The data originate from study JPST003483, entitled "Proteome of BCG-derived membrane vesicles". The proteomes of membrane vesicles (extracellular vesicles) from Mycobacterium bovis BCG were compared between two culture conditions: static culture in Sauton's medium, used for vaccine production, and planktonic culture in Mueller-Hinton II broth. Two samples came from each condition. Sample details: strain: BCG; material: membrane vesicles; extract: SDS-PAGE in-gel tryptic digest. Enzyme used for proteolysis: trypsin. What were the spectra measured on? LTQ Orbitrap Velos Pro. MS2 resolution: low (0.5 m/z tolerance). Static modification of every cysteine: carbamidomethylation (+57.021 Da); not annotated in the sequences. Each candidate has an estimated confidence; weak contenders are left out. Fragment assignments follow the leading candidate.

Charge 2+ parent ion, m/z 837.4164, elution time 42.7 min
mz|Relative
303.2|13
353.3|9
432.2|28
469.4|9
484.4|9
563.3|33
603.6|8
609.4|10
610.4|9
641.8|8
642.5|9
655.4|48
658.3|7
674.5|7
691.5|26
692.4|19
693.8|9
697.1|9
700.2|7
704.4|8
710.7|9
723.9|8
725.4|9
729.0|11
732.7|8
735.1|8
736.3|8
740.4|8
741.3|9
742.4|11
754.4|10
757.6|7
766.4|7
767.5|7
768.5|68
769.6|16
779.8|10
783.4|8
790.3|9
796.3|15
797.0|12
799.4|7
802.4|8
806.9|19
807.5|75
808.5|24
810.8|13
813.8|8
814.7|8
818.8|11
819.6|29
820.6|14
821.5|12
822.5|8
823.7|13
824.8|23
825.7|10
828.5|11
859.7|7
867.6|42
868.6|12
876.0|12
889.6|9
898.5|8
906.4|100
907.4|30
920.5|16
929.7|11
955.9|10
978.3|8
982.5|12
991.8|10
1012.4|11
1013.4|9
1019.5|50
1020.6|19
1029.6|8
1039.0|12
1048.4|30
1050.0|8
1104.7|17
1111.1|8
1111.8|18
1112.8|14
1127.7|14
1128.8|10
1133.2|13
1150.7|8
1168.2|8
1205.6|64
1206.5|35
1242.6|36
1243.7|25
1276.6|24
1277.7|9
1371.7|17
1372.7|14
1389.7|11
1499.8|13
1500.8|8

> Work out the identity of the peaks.
303.2 -> y2 +QR, 432.2 -> y3 +E, 563.3 -> y4 +M, 692.4 -> y5 +E, 807.5 -> y6 +D, 906.4 -> y7 +V, 1019.5 -> y8 +L, 1205.6 -> y9 +W, 1276.6 -> y10 +A, 1389.7 -> y11 +L, 766.4 -> y13++ +AA, 469.4 -> b6, 655.4 -> b7 +W, 768.5 -> b8 +L, 867.6 -> b9 +V, 982.5 -> b10 +D, 1242.6 -> b12 +EM, 1371.7 -> b13 +E, 1499.8 -> b14 +Q, 790.3 -> y6-NH3, 757.6 -> y13-H2O++, 740.4 -> a8, 828.5 -> p-H2O++, 769.6 -> b8 M+1, 808.5 -> y6 M+1, 868.6 -> b9 M+1, 907.4 -> y7 M+1, 1020.6 -> y8 M+1, 1206.5 -> y9 M+1, 1243.7 -> b12 M+1, 1277.7 -> y10 M+1, 1500.8 -> b14 M+1

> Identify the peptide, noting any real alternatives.
AAAALAWLVDEMEQR
Confidence: confident

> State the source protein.
DNA translocase FtsK (ftsK, P9WNA3), residues 551 to 565.

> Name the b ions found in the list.
b6, b7, b8, b9, b10, b12, b13 and b14.

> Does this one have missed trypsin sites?
Missed sites: 0.

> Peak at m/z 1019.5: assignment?
m/z 1019.5, ion y8, the last 8 residues (LVDEMEQR), charge 1+.